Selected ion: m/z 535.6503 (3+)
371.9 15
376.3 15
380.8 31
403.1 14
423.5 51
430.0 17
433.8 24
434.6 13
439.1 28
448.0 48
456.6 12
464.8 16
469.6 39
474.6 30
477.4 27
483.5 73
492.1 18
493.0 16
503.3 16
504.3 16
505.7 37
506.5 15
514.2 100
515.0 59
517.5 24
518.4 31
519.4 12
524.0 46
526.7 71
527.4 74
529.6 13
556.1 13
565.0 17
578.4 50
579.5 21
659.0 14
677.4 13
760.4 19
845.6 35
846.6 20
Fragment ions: 376.3 -> y(1); 477.4 -> y(2); 578.4 -> y(3); 677.4 -> y(4); 845.6 -> y(6); 423.5 -> y(6)^2+; 659.0 -> y(8)^2+; 403.1 -> b(4); 760.4 -> b(5); 380.8 -> b(5)^2+; 464.8 -> b(7)^2+; 514.2 -> b(8)^2+; 565.0 -> b(9)^2+; 371.9 -> b(5)-18^2+; 579.5 -> y(3) M+1; 846.6 -> y(6) M+1
Candidate peptides: {"NSSNK[+229.1629]PAVTTK[+229.1629]": 0.99}
Modified residues: a TMT 6/10/11-plex tag on K5 and a TMT 6/10/11-plex tag on K11 | Formula: C63[13C]8H123N17[15N]2O22 | Explained intensity: 38% | Source protein: Nucleolar and coiled-body phosphoprotein 1 (NOLC1, Q14978) | Residues: 386-396 | Observed mass: 1603.929 Da

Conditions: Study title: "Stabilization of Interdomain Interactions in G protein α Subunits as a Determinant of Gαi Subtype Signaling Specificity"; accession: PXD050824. The specimen is from Homo sapiens. The digest was prepared with trypsin. For these measurements the instrument was Orbitrap Fusion and fragmentation was done by CID. Expect fragment mass errors of up to 0.5 m/z.